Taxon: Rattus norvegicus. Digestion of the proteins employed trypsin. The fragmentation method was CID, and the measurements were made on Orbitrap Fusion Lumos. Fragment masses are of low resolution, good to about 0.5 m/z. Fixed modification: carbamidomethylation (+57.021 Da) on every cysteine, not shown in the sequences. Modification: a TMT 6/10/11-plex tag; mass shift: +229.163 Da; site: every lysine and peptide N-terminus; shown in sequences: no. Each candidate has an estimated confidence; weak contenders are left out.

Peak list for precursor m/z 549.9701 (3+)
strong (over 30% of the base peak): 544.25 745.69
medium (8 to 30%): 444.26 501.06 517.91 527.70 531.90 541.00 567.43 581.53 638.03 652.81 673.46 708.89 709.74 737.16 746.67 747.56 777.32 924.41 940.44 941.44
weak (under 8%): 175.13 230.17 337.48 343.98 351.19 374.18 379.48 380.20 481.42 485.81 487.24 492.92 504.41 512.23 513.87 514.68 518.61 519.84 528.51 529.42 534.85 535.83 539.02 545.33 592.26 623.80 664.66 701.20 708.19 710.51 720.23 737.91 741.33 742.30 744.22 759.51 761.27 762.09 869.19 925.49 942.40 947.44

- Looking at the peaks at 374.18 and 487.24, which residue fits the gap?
  The gap comes to 113.06. The residue that fits is leucine or isoleucine (L/I), residue mass 113.08.

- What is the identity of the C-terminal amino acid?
  Arginine, R.

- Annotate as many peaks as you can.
  175.13 y1 +R, 374.18 y4 +AAG, 487.24 y5 +I, 761.27 y7 +NC, 947.44 y9 +GE, 652.81 y10^2 +K, 444.26 b4^2, 581.53 b6^2 +NC, 638.03 b7^2 +I, 708.89 b9^2 +AA, 673.46 b8^2 or a2, 544.25 p-H2O^3, 762.09 y7+i

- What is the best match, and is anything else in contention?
  NKGENCIAAGR, probability 0.99

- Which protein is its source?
  Cytosolic 10-formyltetrahydrofolate dehydrogenase (Aldh1l1, P28037), residues 702 to 712; the same sequence is also encoded elsewhere (other genes: 2).